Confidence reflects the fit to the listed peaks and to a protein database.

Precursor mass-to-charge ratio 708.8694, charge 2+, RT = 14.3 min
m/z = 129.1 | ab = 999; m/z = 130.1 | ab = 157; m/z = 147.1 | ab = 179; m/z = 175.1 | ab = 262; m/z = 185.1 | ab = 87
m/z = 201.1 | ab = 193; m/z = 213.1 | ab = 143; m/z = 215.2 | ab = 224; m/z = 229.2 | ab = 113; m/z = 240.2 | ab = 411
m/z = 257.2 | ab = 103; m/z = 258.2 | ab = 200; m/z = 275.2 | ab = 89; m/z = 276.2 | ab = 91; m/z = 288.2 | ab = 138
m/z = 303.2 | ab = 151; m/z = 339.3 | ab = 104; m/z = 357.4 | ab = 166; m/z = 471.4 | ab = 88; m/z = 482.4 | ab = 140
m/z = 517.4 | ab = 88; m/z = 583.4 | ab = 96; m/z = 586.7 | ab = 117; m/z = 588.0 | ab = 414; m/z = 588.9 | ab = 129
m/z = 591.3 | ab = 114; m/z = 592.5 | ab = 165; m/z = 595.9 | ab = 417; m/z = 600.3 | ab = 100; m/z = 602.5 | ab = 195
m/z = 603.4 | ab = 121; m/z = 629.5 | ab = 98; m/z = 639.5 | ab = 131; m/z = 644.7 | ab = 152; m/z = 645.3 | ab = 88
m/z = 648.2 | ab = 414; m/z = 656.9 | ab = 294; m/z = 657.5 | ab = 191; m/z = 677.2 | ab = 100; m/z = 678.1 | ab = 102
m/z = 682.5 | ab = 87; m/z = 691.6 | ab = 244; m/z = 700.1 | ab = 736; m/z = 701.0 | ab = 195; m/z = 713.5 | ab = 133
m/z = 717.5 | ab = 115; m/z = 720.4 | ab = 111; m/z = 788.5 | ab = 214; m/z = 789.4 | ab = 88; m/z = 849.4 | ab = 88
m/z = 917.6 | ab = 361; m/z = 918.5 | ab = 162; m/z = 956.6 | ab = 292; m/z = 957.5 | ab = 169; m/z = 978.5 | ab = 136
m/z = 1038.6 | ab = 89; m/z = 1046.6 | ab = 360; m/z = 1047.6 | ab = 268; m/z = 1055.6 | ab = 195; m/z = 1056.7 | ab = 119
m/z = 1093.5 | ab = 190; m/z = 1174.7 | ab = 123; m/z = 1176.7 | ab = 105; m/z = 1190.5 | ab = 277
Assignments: y1 (175.1) | y2 (303.2) | y5 (602.5) | y6 (717.5) | y7 (788.5) | y8 (917.6) | y9 (1046.6) | y10 (1174.7) | y10^2 (588.0) | y11^2 (644.7) | b5 (629.5) | b4-18 (482.4) | a2 (215.2) | prec-18^2 (700.1) | y7 isotope (789.4) | y8 isotope (918.5) | y9 isotope (1047.6)
Possible peptides:
1) EIKEEADAVEKR	0.99
Modifications: none
Formula: C59H101N17O23
Theoretical neutral mass: 1415.7256 Da
Share of listed intensity explained: 33%
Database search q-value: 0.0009
Residues whose order the peaks leave open: A8-E10

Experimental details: Organism: Exaiptasia diaphana. Protease for the digest: trypsin. The spectra come from Orbitrap Fusion Lumos, and fragmentation was by HCD. Fragment masses are of low resolution, good to about 0.5 m/z.